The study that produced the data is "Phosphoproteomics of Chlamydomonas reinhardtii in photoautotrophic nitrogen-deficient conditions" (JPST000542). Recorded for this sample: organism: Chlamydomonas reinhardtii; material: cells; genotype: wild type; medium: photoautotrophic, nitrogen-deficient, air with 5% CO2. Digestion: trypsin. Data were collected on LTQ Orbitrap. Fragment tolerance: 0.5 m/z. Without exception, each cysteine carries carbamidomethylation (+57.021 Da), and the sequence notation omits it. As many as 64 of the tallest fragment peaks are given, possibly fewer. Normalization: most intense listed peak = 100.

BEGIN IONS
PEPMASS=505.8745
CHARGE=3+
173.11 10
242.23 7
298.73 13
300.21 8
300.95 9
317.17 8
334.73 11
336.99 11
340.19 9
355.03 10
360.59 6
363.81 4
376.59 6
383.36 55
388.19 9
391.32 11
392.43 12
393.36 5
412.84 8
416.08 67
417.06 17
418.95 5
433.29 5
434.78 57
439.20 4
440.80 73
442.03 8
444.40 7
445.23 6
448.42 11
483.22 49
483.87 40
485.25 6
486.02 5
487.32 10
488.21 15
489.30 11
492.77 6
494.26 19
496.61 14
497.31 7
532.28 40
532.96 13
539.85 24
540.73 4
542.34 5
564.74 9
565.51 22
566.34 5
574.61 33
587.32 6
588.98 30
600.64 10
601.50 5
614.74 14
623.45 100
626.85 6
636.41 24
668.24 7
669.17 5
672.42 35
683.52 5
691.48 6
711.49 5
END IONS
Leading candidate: GDS[+79.9663]LDS[+79.9663]LGEVVHK
Probability: 0.95
Mass error: -2.5 ppm
Explained intensity: 38%
Bonds covered: 6 of 12
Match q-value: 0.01
Precursor neutral mass: 1514.602 Da
Order not shown by the fragments: G1-D2, D5-S6, G8-V10, V11-K13
Assignments: b2 (173.11), y6++ (334.73), b3 (340.19), y3 (383.36), y7++ (391.32), y9-H3PO4++ (483.22), y9++ (532.28), y10-H3PO4++ (539.85), y10++ (588.98), y11-H3PO4++ (623.45), b12-H3PO4++ (636.41), y6 (668.24), y11++ (672.42)